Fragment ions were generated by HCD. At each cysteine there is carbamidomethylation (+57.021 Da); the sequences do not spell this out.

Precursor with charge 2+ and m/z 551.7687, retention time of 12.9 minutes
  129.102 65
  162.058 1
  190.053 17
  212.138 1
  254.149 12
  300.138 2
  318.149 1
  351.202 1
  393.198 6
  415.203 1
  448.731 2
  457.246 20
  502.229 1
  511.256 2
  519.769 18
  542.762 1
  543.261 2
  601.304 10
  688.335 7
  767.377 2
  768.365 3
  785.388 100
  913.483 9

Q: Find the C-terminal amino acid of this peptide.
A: R, arginine.

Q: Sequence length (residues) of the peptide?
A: Residue count: 9.

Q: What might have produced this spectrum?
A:
1. (ac)-M(ox)KPSPSQNR, probability 99%

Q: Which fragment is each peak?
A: 162.058 = a1, 190.053 = b1, 254.149 = b2-CH4SO, 300.138 = b2-H2O, 318.149 = b2, 351.202 = b3-CH4SO, 393.198 = y7^2, 415.203 = b3, 448.731 = y8-NH3^2, 457.246 = y8^2, 502.229 = b4, 519.769 = p-CH4SO^2, 542.762 = p-H2O^2, 601.304 = y5, 688.335 = y6, 767.377 = y7-H2O, 768.365 = y7-NH3, 785.388 = y7, 913.483 = y8

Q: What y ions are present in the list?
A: y5, y6, y7 and y8.